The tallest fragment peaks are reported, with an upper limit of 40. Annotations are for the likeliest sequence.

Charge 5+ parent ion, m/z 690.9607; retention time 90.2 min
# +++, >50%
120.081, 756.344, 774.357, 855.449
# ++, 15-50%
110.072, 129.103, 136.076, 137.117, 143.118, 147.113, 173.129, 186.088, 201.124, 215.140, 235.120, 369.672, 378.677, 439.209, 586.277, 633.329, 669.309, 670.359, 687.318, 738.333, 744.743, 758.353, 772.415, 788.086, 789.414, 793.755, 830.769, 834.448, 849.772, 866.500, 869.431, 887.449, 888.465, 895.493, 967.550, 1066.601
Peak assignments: 147.11 [y1] | 866.50 [y7] | 967.55 [y8] | 895.49 [y15^2+] | 744.74 [y19^3+] | 793.76 [y20^3+] | 855.45 [y22^3+] | 235.12 [b2] | 439.21 [b4] | 586.28 [b5] | 774.36 [b7] | 887.45 [b8] | 129.10 [y1-H2O] | 669.31 [b6-H2O] | 756.34 [b7-H2O] | 378.68 [b7-H2O^2+] | 869.43 [b8-H2O] | 173.13 [SI-CO internal] | 186.09 [GQ internal] | 201.12 [SI internal] | 110.07 [imm H] | 120.08 [imm F] | 136.08 [imm Y]
Putative IDs:
* HPGFFTSIGQM[Oxidation]TDLIHTEKDLVTSLKDYIK, probability 90%
Modifications: oxidation on M11
Chemical formula: C156H244N38O48S
Bonds covered: 11 of 29
Protein: Prolyl 4-hydroxylase subunit alpha-1 (P4HA1, P13674)
Protein positions: 18-47
Species: Homo sapiens
Precursor neutral mass: 3449.767 Da

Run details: Organism of origin: Homo sapiens. Conditions of this sample: extract: whole proteome; method: triplex SILAC (light/medium/heavy), basic reversed-phase fractionation, Q Exactive; silac mix: light DMSO, medium lenalidomide 1 uM, heavy lenalidomide 10 uM; fraction: 10. Tandem mass spectra were obtained by HCD.